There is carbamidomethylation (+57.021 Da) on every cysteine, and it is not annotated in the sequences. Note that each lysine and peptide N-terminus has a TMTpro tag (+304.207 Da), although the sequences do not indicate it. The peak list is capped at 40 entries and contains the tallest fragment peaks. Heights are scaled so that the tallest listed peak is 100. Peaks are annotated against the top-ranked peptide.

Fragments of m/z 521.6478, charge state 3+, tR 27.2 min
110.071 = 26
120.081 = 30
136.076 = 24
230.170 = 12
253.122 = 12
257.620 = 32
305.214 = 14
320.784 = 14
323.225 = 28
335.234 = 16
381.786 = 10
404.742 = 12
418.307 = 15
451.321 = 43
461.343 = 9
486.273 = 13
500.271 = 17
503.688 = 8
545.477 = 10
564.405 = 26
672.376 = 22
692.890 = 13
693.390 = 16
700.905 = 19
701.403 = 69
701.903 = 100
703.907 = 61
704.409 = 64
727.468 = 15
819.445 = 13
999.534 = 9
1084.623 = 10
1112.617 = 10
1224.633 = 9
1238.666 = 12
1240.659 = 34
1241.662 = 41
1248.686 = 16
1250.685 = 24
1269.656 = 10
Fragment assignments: 451.32 y(1) +K; 564.41 y(2) +I; 727.47 y(3) +Y; 999.53 b(5); 500.27 b(5)^2+; 1112.62 b(6) +I; 672.38 b(3)-NH3; 819.45 b(4)-NH3; 1084.62 a(6); 120.08 immonium F; 136.08 immonium Y; 305.21 cleaved tag
Top hit: RNNFYIK - probable, 90%
Mods: only the fixed ones; Calculated monoisotopic mass: 1561.9226 Da; Precursor mass error: -0.7 ppm; Intensity explained: 25%; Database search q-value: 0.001; Order not fixed by the main ion series: R1-F4

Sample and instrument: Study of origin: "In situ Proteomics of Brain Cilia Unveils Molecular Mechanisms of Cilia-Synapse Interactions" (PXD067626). The sample originates from Mus musculus. Sample conditions: extract: streptavidin-enriched biotinylated proteins; fraction: fraction 1. Proteins were digested with trypsin. Fragmentation technique: HCD.